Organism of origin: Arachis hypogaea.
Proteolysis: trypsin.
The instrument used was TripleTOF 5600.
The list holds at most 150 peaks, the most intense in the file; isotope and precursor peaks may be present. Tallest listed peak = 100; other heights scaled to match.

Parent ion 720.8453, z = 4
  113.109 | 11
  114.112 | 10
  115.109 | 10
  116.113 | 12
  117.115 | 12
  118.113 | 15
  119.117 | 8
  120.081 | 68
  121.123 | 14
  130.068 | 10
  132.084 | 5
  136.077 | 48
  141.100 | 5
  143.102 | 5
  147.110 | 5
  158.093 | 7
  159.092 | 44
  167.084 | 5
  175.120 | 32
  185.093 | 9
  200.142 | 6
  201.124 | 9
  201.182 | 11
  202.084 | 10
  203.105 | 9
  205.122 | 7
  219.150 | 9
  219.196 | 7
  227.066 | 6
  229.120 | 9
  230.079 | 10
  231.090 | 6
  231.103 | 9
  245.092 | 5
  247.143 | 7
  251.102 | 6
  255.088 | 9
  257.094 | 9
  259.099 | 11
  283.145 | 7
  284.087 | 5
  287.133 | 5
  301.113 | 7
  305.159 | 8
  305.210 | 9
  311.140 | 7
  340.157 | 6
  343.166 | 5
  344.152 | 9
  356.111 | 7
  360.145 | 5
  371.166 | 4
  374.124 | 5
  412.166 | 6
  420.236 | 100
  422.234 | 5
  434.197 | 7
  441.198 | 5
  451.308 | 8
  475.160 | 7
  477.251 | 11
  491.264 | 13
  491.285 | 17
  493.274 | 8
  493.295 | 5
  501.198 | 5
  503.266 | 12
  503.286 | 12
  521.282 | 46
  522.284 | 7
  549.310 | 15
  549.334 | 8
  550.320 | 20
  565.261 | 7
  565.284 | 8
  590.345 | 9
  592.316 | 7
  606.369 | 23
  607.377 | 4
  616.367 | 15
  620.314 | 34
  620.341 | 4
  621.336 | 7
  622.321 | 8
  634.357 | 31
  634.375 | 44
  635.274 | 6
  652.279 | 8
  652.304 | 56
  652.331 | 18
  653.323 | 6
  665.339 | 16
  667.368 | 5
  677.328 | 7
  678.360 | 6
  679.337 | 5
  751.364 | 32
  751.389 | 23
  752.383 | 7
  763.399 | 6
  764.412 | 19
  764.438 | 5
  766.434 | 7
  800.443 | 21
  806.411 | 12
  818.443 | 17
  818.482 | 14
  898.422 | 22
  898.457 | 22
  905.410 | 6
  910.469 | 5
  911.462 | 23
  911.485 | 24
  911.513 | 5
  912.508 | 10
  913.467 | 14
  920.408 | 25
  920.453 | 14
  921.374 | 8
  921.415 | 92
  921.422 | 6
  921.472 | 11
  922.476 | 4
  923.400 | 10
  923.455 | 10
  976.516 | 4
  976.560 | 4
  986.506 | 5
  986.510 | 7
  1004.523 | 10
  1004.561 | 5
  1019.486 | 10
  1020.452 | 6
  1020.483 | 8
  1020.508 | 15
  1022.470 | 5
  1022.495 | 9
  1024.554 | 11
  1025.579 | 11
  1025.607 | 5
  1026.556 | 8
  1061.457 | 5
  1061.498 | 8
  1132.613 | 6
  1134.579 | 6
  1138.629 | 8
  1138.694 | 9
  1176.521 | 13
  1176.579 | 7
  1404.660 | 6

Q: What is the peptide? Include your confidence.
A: [+304.2054]-DTLPSWLTEEDLDYFVSNFER (prob. 0.99)

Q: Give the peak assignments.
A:
reporter ion 113.109
reporter ion 114.112
reporter ion 115.109
reporter ion 116.113
reporter ion 117.115
reporter ion 118.113
reporter ion 119.117
reporter ion 121.123
imm. Y 136.077
y(1)-NH3+ 158.093
imm. W 159.092
y(1)+ 175.120
y(4)++ 283.145
y(2)-NH3+ 287.133
tag ion 305.210
b(1)+ 420.236
y(3)-NH3+ 434.197
a(2)+ 493.295
b(2)-H2O+ 503.286
b(2)+ 521.282
b(2)+ M+1 522.284
y(4)+ 565.284
a(3)+ 606.369
a(3)+ M+1 607.377
b(3)-H2O+ 616.367
b(3)+ 634.375
y(5)-NH3+ 635.274
y(5)+ 652.304
y(6)+ 751.364
b(5)-H2O+ 800.443
b(5)+ 818.443
y(7)+ 898.457
b(6)-H2O+ 986.510
b(6)+ 1004.523
y(8)+ 1061.498
y(9)+ 1176.521
y(11)+ 1404.660